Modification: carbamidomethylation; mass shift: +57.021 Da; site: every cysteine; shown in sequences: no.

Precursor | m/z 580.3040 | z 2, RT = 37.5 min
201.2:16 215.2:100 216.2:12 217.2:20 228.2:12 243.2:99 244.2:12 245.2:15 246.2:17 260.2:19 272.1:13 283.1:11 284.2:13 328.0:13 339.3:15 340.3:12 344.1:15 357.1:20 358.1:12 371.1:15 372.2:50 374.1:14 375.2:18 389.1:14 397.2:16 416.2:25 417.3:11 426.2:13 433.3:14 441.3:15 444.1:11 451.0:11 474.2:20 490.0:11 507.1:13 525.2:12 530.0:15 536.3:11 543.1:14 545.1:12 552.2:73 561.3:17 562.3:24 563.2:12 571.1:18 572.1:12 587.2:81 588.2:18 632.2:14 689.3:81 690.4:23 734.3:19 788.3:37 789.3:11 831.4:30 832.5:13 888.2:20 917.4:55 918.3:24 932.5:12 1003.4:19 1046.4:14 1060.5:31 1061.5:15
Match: VGDGPFPTELK
Estimated probability: 0.99
Runners-up: n/a
PTMs: none; Molecular formula: C53H82N12O17; Theoretical neutral mass: 1158.5921 Da; Intensity explained: 26%; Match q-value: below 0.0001; Organism: Bacillus subtilis; Residues the ladder does not order: P7-T8, L10-K11
Explained peaks:
| m/z | ion |
|---|---|
| 260.2 | y2+ |
| 272.1 | b3+ |
| 372.2 | y3-NH3+ |
| 389.1 | y3+ |
| 416.2 | y7++ |
| 426.2 | b5+ |
| 571.1 | precursor-H2O++ |
| 587.2 | y5+ |
| 588.2 | y5+ iso1 |
| 734.3 | y6+ |
| 831.4 | y7+ |
| 832.5 | y7+ iso1 |
| 1003.4 | y9+ |
| 1060.5 | y10+ |
| 1061.5 | y10+ iso1 |

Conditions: Species: Bacillus subtilis subsp. subtilis NCIB 3610 = ATCC 6051 = DSM 10. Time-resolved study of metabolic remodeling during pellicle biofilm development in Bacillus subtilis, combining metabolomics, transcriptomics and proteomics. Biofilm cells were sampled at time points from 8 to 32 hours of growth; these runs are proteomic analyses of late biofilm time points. Conditions of this sample: strain: NCIB 3610; material: pellicle biofilm cells; time: 28 h. Cleavage enzyme: trypsin. Ion dissociation was performed by HCD. The fragment scans are low resolution (about ±0.5 m/z).